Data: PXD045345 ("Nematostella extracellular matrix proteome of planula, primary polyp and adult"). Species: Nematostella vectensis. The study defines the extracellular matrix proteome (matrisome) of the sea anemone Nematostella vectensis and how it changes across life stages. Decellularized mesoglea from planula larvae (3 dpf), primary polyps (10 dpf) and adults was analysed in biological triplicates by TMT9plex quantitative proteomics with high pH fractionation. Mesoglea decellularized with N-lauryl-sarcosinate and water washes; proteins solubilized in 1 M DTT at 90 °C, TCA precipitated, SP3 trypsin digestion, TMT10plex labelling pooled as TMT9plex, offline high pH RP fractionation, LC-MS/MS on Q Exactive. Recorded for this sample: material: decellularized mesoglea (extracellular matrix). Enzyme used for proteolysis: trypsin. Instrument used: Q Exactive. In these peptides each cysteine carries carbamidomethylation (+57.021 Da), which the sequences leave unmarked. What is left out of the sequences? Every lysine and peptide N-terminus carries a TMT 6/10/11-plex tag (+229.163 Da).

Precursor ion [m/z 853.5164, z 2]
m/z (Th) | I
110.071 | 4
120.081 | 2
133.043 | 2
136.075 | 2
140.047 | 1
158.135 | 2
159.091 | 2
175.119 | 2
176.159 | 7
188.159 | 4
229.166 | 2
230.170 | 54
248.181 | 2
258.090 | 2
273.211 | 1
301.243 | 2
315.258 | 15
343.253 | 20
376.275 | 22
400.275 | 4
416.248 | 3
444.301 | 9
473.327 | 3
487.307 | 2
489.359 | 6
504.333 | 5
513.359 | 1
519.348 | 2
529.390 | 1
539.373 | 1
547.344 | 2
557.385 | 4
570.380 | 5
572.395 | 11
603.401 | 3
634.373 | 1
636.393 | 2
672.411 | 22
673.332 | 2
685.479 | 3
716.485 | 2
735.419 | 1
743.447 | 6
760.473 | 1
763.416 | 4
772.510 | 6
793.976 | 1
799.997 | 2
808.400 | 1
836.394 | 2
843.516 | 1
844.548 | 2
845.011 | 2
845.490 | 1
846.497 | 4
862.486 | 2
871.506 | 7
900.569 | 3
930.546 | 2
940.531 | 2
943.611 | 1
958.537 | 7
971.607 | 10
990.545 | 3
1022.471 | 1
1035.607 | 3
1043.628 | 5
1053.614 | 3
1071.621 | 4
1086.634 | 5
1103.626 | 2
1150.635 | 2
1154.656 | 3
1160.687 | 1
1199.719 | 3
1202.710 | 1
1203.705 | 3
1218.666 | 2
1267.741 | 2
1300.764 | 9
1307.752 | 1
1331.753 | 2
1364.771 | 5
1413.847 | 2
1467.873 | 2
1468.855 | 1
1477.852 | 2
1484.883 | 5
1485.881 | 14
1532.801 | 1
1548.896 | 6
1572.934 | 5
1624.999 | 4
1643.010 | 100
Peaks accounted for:
376.28	y1
504.33	y2
603.40	y3
716.49	y4
844.55	y5
943.61	y6
343.25	b1
400.28	b2
547.34	b3
634.37	b4
763.42	b5
862.49	b6
990.55	b7
1103.63	b8
487.31	y2-NH3
315.26	a1
519.35	a3
735.42	a5
120.08	imm(F)
230.17	intact tag
Peptide: IGFSEVQLVQK
Conf.: tentative
Other candidates: LGFSEVQLVQK (tentative)
I/L variants: identical fragment masses.